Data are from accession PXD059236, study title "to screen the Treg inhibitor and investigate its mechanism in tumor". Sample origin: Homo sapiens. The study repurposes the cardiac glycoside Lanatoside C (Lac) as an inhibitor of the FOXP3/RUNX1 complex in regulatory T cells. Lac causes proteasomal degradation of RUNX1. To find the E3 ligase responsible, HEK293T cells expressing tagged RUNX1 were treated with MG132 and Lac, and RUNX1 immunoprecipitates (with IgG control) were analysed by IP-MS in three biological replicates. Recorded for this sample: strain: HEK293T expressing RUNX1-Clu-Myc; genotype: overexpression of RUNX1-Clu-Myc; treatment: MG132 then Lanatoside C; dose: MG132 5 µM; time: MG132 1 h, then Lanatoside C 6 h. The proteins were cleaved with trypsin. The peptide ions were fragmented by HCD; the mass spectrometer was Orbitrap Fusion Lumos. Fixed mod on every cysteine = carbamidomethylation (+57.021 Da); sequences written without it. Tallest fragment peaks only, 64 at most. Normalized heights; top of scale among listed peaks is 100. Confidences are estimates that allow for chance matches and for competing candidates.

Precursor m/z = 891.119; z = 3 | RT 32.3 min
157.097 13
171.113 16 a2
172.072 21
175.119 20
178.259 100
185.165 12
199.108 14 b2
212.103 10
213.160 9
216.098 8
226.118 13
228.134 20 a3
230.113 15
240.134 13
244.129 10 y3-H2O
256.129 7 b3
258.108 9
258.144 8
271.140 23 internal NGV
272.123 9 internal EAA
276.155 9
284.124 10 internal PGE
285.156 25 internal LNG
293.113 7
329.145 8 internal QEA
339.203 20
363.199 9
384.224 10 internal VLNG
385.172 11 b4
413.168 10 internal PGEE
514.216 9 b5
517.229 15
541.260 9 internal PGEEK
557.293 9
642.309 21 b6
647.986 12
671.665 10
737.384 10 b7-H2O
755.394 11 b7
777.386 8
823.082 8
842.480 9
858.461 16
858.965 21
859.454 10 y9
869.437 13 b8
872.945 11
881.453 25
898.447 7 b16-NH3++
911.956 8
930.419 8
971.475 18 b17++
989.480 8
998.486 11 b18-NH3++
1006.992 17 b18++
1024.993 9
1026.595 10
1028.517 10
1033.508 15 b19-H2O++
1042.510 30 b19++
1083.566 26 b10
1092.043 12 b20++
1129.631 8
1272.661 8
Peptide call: TPGEEKINTLKEENTQEAAVLNGVS
Confidence in the match: 0.99
Other contenders: none
Modifications: none | Theoretical neutral mass: 2670.3348 Da | Matched intensity: 43% | Bonds covered: 13 of 24 | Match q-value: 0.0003 | Source protein: RNA-binding protein FXR1 (FXR1, P51114) | Residues: 597-621 | Taxon: Homo sapiens | Precursor neutral mass: 2670.335 Da | Residues the ladder does not order: T1-P2, T9-L10, K11-Q16, L21-S25